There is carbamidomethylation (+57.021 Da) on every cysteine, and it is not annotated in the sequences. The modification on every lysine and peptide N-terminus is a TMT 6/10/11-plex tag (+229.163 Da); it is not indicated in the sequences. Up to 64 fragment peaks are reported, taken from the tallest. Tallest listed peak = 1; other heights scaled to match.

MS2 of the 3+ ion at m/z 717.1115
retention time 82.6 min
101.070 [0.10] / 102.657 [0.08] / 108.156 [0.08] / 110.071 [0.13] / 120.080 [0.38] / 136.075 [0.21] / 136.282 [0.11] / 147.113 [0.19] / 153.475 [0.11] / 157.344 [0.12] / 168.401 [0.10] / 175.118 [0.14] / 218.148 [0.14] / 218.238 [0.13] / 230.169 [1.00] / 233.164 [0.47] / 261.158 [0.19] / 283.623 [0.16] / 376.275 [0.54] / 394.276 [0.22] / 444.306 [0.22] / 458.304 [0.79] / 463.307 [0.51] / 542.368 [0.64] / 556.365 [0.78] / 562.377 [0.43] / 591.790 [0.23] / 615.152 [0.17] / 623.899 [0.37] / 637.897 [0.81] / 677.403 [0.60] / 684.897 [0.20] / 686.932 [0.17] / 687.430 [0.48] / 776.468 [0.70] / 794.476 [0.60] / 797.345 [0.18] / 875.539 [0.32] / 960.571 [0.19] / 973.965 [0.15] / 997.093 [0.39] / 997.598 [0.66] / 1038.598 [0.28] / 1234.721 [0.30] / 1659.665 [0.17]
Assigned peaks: 230.169 is whole tag, 637.897 is b7++, 458.304 is b4++, 556.365 is b6++, 776.468 is y5, 677.403 is y4, 794.476 is b10++, 376.275 is y1, 463.307 is y2, 687.430 is b8++, 562.377 is y3, 875.539 is y6, 1234.721 is y9, 1038.598 is y7, 394.276 is b3++, 136.075 is imm Y, 101.070 is imm Q
Possible identities: {"TVKQPVYVVDVSK": "99%"}
Elemental formula: C91[13C]12H172N19[15N]3O26
Calculated monoisotopic mass: 2148.3127 Da
Explained intensity: 58%
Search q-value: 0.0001
Species: Felis catus
Order not shown by the fragments: T1-K3, P5-V6

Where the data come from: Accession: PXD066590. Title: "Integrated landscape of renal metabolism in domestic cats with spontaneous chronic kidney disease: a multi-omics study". Taxonomy: Felis catus. Conditions of this sample: material: kidney cortex. The sample was digested using trypsin. Measured on Orbitrap Fusion Lumos.